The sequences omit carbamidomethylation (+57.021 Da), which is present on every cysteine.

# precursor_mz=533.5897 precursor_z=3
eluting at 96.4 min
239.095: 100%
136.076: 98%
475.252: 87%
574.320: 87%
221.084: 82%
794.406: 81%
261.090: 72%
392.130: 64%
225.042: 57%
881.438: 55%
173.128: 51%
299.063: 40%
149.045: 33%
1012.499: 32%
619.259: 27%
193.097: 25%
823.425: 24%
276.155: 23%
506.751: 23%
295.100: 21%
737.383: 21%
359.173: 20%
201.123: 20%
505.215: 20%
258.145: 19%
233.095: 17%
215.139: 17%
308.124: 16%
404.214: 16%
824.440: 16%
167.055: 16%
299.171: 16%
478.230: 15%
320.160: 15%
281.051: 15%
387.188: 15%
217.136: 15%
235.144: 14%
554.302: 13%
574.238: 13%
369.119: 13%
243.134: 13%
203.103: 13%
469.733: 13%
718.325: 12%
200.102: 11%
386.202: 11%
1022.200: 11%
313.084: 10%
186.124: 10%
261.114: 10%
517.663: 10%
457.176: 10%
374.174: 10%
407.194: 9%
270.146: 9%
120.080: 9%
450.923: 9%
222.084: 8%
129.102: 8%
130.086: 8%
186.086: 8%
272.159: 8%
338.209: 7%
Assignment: MEMINVSGYVAQEK
Posterior probability: 99%
Mods: none | Chemical formula: C68H111N17O23S2 | Calculated mass: 1597.7480 Da | Error: -0.5 ppm | Backbone bonds with an ion: 11 of 13 | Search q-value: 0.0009 | Source protein: Lon protease homolog, mitochondrial (LONP1, P36776) | Location: 653-666 | Organism: Homo sapiens | Observed mass: 1597.747 Da
Peak labels: 276.155 y2, 404.214 y3, 475.252 y4, 574.320 y5, 737.383 y6, 794.406 y7, 881.438 y8, 261.090 b2, 392.130 b3, 505.215 b4, 619.259 b5, 718.325 b6, 129.102 y1-H2O, 130.086 y1-NH3, 258.145 y2-H2O, 386.202 y3-H2O, 387.188 y3-NH3, 233.095 a2, 200.102 AQ internal, 299.171 VAQ internal, 308.124 SGY internal, 320.160 GYV internal, 359.173 MIN internal, 374.174 EMI internal, 407.194 VSGY internal, 136.076 imm Y

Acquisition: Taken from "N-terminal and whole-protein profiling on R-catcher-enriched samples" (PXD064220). Taxonomy: Homo sapiens. Experimental condition: material: cell line lysate, R-catcher-enriched proteins; treatment: R-catcher pull-down (N-terminal arginylation binder); extract: whole-protein tryptic digest, high-pH RPLC fractionated; fraction: high-pH fraction 05. The digestion used trypsin. The fragmentation method was HCD, and the measurements were made on Q Exactive.